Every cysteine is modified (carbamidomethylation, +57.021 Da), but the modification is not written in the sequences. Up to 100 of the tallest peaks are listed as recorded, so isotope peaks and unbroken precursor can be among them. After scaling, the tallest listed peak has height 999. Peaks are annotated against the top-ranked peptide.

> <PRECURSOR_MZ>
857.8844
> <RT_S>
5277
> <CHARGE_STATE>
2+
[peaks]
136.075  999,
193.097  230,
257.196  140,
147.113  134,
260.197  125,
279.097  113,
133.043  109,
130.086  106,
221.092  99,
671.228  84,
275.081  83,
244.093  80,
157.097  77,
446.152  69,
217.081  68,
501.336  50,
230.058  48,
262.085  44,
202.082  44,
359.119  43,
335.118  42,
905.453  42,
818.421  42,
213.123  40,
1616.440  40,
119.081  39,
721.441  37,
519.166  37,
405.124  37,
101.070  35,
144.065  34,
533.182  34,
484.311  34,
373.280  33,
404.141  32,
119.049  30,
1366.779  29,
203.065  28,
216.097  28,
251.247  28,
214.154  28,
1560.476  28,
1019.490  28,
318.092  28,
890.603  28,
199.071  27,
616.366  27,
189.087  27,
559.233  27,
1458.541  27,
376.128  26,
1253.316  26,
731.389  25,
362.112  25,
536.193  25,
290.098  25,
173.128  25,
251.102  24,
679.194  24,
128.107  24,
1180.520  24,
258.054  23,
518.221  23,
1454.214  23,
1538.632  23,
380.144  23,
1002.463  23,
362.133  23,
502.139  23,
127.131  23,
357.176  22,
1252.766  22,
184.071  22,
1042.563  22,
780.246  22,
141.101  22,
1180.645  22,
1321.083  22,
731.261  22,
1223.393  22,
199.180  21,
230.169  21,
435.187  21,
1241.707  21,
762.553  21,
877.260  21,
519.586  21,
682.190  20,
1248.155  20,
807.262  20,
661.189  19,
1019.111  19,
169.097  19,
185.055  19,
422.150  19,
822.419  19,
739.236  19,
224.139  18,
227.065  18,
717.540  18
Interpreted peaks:
- y1, 147.11
- y2, 260.20
- y3, 373.28
- y4, 501.34
- y5, 616.37
- y6, 731.39
- y7, 818.42
- y8, 905.45
- y9, 1019.49
- b2, 157.10
- b4, 435.19
- y1-NH3, 130.09
- y4-NH3, 484.31
- y9-NH3, 1002.46
- b5-H2O, 518.22
- int(SSD), 290.10
- int(SDD), 318.09
- int(DQI), 357.18
- int(DDQ), 359.12
- int(CNS), 362.11
- int(YDT-H2O), 362.13
- int(TCN), 376.13
- int(YDT), 380.14
- int(NSSD), 404.14
- int(SSDD), 405.12
- int(SDDQ), 446.15
- Q immonium, 101.07
- C(cam) immonium, 133.04
- Y immonium, 136.08
Peptide call: VGYDTCNSSDDQILK (confidence 99%)
Chemical formula: C70H111N19O29S; Mass error: +1.6 ppm; Intensity explained: 47%; Backbone bonds with an ion: 11 of 14; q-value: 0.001; Organism: Mytilus galloprovincialis; Measured neutral mass: 1713.754 Da; Order taken from the database: V1-G2, Y3-D4, T5-C6

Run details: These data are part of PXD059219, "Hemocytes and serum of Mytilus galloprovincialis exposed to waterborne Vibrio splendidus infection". In terms of species, the sample is from Mytilus galloprovincialis. The sample: run type: fraction series; material: hemocytes; tmt mix: 5 control and 5 Vibrio splendidus infected pools; fraction: high pH fraction 1. The protein sample was treated with trypsin for digestion. The data come from LTQ Orbitrap Elite.